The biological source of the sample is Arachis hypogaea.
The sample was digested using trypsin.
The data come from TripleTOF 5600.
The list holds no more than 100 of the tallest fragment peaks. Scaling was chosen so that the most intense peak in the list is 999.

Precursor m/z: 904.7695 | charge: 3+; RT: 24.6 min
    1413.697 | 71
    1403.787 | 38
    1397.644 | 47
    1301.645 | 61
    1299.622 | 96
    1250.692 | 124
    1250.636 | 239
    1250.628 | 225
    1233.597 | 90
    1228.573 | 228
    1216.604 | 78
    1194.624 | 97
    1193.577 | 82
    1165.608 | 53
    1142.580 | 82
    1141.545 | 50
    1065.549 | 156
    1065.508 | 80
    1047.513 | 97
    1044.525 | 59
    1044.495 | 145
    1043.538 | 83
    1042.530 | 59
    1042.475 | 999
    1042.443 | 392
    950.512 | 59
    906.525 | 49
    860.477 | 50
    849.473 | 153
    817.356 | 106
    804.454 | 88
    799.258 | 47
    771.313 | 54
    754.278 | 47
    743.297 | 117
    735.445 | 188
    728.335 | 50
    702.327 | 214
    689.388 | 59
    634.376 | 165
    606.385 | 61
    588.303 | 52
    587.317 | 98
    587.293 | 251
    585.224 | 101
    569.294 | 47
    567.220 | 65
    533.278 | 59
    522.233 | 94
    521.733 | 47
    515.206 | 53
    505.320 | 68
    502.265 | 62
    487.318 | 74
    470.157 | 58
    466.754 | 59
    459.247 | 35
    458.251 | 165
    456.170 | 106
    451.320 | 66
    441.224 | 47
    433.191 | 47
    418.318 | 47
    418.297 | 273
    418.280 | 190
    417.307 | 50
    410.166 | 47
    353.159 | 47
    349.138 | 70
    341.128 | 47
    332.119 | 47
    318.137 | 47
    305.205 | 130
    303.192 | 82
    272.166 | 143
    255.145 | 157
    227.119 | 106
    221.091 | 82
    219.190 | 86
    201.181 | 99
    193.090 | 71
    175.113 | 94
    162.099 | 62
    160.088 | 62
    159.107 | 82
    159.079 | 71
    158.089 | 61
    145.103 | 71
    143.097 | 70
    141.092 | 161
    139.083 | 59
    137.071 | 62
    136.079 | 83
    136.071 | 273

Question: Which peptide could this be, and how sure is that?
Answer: [+304.2054]-ISETNTDQGYASVPQDDEWPR (99%)

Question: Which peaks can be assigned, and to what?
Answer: 458.251: y3, 587.293: y4, 702.327: y5, 817.356: y6, 1042.443: y8, 521.733: y8++, 1141.545: y9, 1228.573: y10, 1299.622: y11, 418.297: b1, 505.320: b2, 634.376: b3, 849.473: b5, 950.512: b6, 1065.549: b7, 1193.577: b8, 1250.628: b9, 1413.697: b10, 255.145: y2-NH3, 441.224: y3-NH3, 569.294: y4-H2O, 487.318: b2-H2O, 1047.513: b7-H2O, 1233.597: b9-NH3, 606.385: a3, 1165.608: a8, 585.224: int. PQDDE, 136.079: immonium Y

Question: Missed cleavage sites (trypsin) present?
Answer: No site was missed.

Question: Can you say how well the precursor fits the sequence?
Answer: +9.2 ppm, based on a calculated m/z of 904.7612.

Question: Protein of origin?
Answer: GBF-interacting protein 1 N-terminal domain-containing protein (Ahy_B04g069756, A0A444ZDI8), residues 241 to 261.

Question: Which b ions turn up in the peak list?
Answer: b1, b2, b3, b5, b6, b7, b8, b9 and b10.